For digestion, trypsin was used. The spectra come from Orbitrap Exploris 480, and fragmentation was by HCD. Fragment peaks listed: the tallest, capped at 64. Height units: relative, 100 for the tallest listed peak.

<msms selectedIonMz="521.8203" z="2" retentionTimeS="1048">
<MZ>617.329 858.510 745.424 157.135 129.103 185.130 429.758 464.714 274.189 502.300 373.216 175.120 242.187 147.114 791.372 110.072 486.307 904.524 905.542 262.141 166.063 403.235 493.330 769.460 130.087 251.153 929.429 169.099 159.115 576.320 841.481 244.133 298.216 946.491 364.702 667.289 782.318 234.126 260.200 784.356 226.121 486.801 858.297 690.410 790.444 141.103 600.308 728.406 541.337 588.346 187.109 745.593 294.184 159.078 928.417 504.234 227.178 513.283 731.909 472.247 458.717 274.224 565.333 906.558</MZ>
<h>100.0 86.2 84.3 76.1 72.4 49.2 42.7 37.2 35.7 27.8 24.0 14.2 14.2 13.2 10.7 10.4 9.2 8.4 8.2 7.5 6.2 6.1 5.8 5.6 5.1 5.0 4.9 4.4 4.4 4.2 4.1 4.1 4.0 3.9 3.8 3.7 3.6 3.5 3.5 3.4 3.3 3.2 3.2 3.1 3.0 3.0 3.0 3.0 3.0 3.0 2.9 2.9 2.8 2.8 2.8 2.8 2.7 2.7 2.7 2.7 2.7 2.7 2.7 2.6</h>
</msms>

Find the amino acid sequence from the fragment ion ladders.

Precursor (2+) at m/z 521.8203: neutral mass 1041.626 Da.

With water plus a proton (19.018) as the starting point, the y ladder from the C-terminus reads:
y1 175.120: +156.102 = R
y2 274.189: +99.069 = V
y3 403.235: +129.046 = E
y4 502.300: +99.065 = V
y5 617.329: +115.029 = D
y6 745.424: +128.095 = K
y7 858.510: +113.086 = L/I
Gap between the last y ion and the whole peptide (MH+): 184.12 = a gap, perhaps A + L/I

b ions in order from the N-terminus, measured from a proton (1.007):
b2 185.130: +184.123 = a gap, perhaps A + L/I
b3 298.216: +113.086 = L/I
b5 541.337: +243.121 = a gap, perhaps D + K, or R + S

Sequence with mass gaps: {184.123}LKDVEVR. L is written for L/I.

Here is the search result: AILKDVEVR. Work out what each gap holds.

AI weighs 184.121, for the gap of 184.123.
Whole peptide: calculated 1041.618 Da, measured 1041.626.

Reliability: very strong
Matched peaks:
157.135 → a2
175.120 → y1
185.130 → b2
227.178 → int IL
242.187 → int LK
244.133 → int KD
274.189 → y2
298.216 → b3
364.702 → y6-NH3²⁺
373.216 → y6²⁺
403.235 → y3
429.758 → y7²⁺
502.300 → y4
541.337 → b5
600.308 → y5-NH3
617.329 → y5
745.424 → y6
841.481 → y7-NH3
858.510 → y7